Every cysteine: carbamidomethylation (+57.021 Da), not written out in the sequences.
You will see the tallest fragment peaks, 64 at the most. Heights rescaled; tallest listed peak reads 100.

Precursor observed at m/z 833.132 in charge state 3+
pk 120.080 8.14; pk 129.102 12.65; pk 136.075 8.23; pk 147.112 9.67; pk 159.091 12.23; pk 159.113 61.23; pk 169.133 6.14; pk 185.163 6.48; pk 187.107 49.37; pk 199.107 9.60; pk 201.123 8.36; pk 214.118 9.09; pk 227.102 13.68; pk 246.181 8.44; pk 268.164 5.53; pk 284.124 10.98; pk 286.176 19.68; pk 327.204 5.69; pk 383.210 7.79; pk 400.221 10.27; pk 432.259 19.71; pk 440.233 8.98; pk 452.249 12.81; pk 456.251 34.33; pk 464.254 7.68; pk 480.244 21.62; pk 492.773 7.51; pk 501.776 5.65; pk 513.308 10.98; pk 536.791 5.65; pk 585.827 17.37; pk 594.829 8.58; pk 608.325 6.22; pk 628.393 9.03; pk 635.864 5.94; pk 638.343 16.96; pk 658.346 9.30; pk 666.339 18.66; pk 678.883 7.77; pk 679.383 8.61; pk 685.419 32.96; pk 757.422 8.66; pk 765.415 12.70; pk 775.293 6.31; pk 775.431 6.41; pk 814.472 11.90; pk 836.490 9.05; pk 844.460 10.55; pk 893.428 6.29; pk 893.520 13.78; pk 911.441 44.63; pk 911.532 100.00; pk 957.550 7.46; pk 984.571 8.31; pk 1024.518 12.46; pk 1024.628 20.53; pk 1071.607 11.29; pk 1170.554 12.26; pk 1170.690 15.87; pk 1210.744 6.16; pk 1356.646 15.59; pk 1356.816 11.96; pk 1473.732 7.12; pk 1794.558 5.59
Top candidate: SVVNLSVHGPPTVSVLPEGPVWVK 90%
Theoretical neutral mass: 2496.3740 Da; Cleavages seen: 8 of 23; Protein match: Basement membrane-specific heparan sulfate proteoglycan core protein (HSPG2, P98160); Location: 3102-3125; Taxon: Homo sapiens; Observed mass: 2496.374 Da
Interpreted peaks:
m/z 129.10: y1-H2O
m/z 147.11: y1
m/z 159.09: imm W
m/z 159.11: a2
m/z 187.11: b2
m/z 246.18: y2
m/z 268.16: b3-H2O
m/z 284.12: int(PEG)
m/z 286.18: b3
m/z 327.20: int(VNL)
m/z 383.21: int(PVW)
m/z 400.22: b4
m/z 432.26: y3
m/z 456.25: y8++
m/z 480.24: int(PEGPV)
m/z 513.31: b5

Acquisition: The sample comes from Homo sapiens. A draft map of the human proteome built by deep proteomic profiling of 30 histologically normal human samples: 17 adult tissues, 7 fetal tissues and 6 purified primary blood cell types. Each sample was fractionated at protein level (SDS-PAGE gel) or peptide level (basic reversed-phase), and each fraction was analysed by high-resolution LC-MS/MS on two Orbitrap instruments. The sample: clinical group: histologically normal; time: adult; material: colon; extract: SDS-PAGE gel protein fractionation; method: gel fractionation, LTQ Orbitrap Elite; fraction: 04. Fragmentation method: HCD.